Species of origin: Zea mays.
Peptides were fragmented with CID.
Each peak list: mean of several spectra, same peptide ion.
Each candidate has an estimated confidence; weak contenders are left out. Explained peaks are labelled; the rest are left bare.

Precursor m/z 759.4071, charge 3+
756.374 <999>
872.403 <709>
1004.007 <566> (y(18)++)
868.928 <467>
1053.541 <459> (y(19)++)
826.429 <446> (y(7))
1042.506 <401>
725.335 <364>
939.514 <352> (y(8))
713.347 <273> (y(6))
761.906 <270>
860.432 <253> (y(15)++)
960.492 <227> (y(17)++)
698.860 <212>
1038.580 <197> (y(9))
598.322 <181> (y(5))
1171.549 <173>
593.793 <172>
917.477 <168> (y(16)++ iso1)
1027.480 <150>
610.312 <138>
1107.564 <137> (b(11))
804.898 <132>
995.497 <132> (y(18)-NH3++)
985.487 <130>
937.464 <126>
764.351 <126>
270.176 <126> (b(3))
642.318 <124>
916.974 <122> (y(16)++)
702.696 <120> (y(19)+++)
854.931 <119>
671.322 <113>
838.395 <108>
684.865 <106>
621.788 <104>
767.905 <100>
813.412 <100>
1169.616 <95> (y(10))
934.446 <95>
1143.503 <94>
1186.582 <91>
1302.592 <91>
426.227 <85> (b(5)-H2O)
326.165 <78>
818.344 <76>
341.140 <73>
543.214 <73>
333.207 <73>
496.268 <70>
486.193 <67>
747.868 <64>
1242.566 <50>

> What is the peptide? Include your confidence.
AVVSSLGEHNLMVILDNHLSK
Estimated probability: 0.99